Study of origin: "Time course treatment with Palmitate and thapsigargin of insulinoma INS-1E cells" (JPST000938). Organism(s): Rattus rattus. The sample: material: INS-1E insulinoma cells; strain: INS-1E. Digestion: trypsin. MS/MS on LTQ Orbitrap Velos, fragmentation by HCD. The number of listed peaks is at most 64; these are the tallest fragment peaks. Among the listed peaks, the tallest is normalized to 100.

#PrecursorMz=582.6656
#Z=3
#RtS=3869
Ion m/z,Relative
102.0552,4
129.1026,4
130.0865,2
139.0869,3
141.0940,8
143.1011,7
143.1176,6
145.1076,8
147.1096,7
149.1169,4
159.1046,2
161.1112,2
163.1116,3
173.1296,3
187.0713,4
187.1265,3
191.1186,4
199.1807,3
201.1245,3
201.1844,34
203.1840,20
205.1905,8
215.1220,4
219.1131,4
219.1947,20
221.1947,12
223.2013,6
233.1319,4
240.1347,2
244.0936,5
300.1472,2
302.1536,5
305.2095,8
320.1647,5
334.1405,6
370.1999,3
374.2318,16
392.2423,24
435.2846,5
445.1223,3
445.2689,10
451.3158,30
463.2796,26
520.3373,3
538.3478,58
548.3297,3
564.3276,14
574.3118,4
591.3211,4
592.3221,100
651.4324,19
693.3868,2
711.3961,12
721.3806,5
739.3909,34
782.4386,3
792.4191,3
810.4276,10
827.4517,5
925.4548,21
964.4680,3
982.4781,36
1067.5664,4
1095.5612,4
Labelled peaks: 451.3158 is y1 +K(itraq8), 538.3478 is y2 +S, 651.4324 is y3 +L, 392.2423 is b1 +(itraq8)-S, 463.2796 is b2 +A, 592.3221 is b3 +E, 739.3909 is b4 +F, 810.4276 is b5 +A, 925.4548 is b6 +D, 982.4781 is b7 +G, 1095.5612 is b8 +L, 520.3373 is y2-18, 445.2689 is b2-18, 574.3118 is b3-18, 721.3806 is b4-18, 792.4191 is b5-18, 964.4680 is b7-18, 435.2846 is a2, 564.3276 is a3, 711.3961 is a4, 782.4386 is a5, 1067.5664 is a8, 173.1296 is LS-28 internal, 187.0713 is AD internal, 191.1186 is FA-28 internal, 201.1245 is LS internal, 219.1131 is FA internal, 244.0936 is ADG internal, 334.1405 is FAD internal, 102.0552 is E immonium, 305.2095 is whole tag
Peptide: (itraq8)-SAEFADGLLSK(itraq8)
Certainty: 99%
Modifications: an iTRAQ 8-plex tag on the N-terminus and an iTRAQ 8-plex tag on K11; Theoretical neutral mass: 1744.9821 Da; Error: -4.1 ppm; Matched intensity: 68%; Backbone bonds with an ion: 10 of 10; Measured neutral mass: 1744.975 Da; Order not fixed by the main ion series: none